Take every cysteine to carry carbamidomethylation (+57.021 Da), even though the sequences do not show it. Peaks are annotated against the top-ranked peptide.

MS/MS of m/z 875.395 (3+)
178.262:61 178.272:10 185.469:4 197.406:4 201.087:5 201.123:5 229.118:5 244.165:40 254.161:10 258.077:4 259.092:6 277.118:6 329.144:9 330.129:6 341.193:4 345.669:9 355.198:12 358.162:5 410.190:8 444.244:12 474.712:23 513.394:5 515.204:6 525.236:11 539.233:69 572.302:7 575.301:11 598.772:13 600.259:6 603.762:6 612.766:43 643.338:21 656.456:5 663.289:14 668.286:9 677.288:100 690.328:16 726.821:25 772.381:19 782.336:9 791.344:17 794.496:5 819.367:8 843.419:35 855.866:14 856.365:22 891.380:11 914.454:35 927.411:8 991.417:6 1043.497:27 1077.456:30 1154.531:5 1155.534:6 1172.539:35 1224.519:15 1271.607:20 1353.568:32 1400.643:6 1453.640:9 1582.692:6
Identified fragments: 677.288 = b11^2; 539.233 = b9^2; 612.766 = b10^2; 244.165 = y2; 1172.539 = y11; 843.419 = y8; 914.454 = y9; 1353.568 = b11; 1077.456 = b9; 1043.497 = y10; 726.821 = b12^2; 474.712 = b8^2; 856.365 = b14^2 isotope; 643.338 = y6; 1271.607 = y12; 772.381 = y7; 791.344 = b13^2; 690.328 = b6; 1224.519 = b10; 855.866 = b14^2; 355.198 = y3-H2O; 444.244 = y4; 891.380 = b15^2; 575.301 = b5; 254.161 = b2; 782.336 = b13-H2O^2; 345.669 = b6^2; 668.286 = b11-H2O^2; 329.144 = int EAQ; 819.367 = b7; 410.190 = b7^2; 572.302 = y5; 1155.534 = y11-H2O isotope; 259.092 = int EE; 277.118 = int EF; 1400.643 = y13; 330.129 = int EEA; 991.417 = b17^2; 603.762 = b10-H2O^2; 1154.531 = y11-H2O; 358.162 = int EVE; 229.118 = int EV; 201.123 = int EV-CO; 201.087 = int EA; 341.193 = b3
What it could be: {"RPSPHDEEEFEVEEAAEAQAEPK": "99%"}
Formula: C111H166N30O44 | Theoretical neutral mass: 2623.1674 Da | Bonds covered: 18 of 22 | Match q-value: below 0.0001 | Source protein: Microtubule-associated protein (MAP2, A0A8I5R684) | Residues: 1404-1426 | Observed mass: 2623.163 Da | Order taken from the database: R1-P2, P4-H5, A20-E21, P22-K23

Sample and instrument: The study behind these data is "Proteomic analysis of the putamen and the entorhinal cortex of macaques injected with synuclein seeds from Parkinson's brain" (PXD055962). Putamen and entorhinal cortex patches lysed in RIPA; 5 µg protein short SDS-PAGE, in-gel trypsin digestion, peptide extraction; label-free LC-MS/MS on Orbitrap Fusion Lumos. Experimental condition: organism: Papio (baboon). The proteins underwent trypsin digestion. How were the spectra acquired? On Orbitrap Fusion Lumos, using HCD.